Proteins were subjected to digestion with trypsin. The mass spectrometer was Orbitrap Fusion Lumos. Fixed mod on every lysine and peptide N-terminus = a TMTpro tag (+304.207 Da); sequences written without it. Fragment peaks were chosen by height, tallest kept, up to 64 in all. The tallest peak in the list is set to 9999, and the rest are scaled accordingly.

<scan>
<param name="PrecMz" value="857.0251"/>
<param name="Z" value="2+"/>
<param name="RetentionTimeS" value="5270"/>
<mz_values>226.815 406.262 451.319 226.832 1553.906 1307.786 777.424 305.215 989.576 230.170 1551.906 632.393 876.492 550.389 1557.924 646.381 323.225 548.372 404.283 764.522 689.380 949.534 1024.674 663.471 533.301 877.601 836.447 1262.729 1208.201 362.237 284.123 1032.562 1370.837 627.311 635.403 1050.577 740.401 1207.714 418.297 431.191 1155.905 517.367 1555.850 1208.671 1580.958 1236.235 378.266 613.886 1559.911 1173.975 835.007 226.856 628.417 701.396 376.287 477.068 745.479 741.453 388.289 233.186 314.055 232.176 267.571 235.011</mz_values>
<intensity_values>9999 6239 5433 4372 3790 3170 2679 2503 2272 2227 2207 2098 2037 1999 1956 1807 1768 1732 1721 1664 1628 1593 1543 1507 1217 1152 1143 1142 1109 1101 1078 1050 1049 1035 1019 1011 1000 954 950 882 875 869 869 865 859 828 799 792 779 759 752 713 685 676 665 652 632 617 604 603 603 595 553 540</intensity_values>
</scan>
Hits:
* TPADFLTLVK: confident
Chemical formula: C68[13C]14H135N13[15N]4O21 | Monoisotopic mass: 1712.0370 Da | Matched intensity: 35% | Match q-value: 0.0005
Assignments:
* 284.123 = internal PAD
* 305.215 = tag ion
* 378.266 = a1
* 406.262 = b1
* 431.191 = internal PADF
* 451.319 = y1
* 550.389 = y2
* 663.471 = y3
* 689.380 = b4
* 764.522 = y4
* 836.447 = b5
* 877.601 = y5
* 949.534 = b6
* 1024.674 = y6
* 1032.562 = b7-H2O
* 1050.577 = b7
* 1262.729 = b9
* 1307.786 = y9